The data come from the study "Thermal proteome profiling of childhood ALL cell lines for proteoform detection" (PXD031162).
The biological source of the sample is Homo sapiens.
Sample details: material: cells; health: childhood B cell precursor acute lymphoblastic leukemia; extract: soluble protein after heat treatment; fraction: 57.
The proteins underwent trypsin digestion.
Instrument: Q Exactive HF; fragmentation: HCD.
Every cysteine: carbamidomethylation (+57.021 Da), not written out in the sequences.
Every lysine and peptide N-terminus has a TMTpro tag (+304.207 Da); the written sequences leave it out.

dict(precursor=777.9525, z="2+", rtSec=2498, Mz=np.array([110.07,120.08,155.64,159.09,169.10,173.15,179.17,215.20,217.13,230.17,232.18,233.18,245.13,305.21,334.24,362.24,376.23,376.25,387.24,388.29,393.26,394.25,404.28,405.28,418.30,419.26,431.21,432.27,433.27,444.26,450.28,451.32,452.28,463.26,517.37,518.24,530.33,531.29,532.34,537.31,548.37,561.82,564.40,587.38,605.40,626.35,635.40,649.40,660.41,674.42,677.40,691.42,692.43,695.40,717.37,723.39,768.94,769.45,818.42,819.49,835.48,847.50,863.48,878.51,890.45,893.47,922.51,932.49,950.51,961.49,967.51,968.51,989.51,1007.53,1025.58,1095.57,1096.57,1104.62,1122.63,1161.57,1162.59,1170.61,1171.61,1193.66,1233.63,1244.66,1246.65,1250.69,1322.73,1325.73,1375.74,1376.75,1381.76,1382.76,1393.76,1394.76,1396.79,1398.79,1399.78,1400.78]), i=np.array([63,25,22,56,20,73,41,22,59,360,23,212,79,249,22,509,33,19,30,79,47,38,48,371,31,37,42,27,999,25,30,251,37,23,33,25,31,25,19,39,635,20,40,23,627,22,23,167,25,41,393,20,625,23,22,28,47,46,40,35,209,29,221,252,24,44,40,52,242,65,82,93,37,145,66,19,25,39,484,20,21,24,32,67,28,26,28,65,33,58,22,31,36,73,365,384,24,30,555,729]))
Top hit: GAPFWSGPK (prob. 99%)
PTMs: only the fixed ones
Calculated mass: 1553.8851 Da
Mass error: +3.4 ppm
Matched intensity: 60%
Source protein: Ubiquitin-like modifier-activating enzyme 1 (UBA1, P22314)
Measured neutral mass: 1553.890 Da
Cleavage: one end was not made by the enzyme
Matched peaks: 451.32 is y1, 548.37 is y2, 605.40 is y3, 692.43 is y4, 878.51 is y5, 1025.58 is y6, 1122.63 is y7, 561.82 is y7^2+, 1193.66 is y8, 362.24 is b1, 433.27 is b2, 530.33 is b3, 677.40 is b4, 863.48 is b5, 950.51 is b6, 1007.53 is b7, 587.38 is y3-H2O, 674.42 is y4-H2O, 1104.62 is y7-H2O, 932.49 is b6-H2O, 989.51 is b7-H2O, 334.24 is a1, 405.28 is a2, 649.40 is a4, 835.48 is a5, 922.51 is a6, 768.94 is precursor-H2O^2+, 169.10 is int. AP, 217.13 is int. PF-CO, 245.13 is int. PF, 431.21 is int. PFW, 518.24 is int. PFWS, 120.08 is F immonium, 159.09 is W immonium, 305.21 is tag ion